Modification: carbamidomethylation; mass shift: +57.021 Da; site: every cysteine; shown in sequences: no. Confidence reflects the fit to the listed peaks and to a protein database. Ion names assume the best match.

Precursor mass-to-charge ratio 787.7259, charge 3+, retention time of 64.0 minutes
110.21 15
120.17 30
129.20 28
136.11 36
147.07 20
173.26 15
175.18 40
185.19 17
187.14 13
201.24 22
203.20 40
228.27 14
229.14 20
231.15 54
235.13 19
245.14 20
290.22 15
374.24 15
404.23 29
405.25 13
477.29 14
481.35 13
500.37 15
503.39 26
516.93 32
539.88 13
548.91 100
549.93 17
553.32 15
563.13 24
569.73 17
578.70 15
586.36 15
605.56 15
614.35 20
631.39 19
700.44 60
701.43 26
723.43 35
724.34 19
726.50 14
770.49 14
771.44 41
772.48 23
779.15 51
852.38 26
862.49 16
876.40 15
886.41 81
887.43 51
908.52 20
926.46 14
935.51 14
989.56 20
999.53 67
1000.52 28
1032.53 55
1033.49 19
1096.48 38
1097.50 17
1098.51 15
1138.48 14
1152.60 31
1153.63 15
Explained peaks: 110.21 = Imm-H, 136.11 = Imm-Y, 175.18 = y1, 228.27 = b2, 500.37 = y8++, 548.91 = y9++, 553.32 = y4, 605.56 = y10++, 700.44 = b7-H2O, 701.43 = b7-H2O isotope, 723.43 = y6, 724.34 = y6 isotope, 771.44 = b8-H2O, 772.48 = b8-H2O isotope, 852.38 = y7, 876.40 = b9, 989.56 = b10, 999.53 = y8, 1000.52 = y8 isotope, 1096.48 = y9, 1097.50 = y9 isotope, 1152.60 = b11, 1153.63 = b11 isotope
Sequence: LNAQPHGASLYLPM(+15.99)EGLNTYR, probability 65%; else INAQPHGASLYLPM(+15.99)EGLNTYR, probability 35%
These differ only by I and L, which have the same mass.
Measured neutral mass: 2360.156 Da

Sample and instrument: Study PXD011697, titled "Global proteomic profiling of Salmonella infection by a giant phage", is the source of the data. The sample comes from Salmonella phage SPN3US. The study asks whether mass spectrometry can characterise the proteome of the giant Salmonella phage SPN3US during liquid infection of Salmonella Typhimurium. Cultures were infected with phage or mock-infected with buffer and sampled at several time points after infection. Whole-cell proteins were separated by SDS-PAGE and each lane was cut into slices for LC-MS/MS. Sample details: material: cells; medium: M9CA medium with glucose. Peptides were generated by digestion with trypsin. MS instrument: Orbitrap Fusion Lumos. Fragment m/z values are accurate only to about 0.5.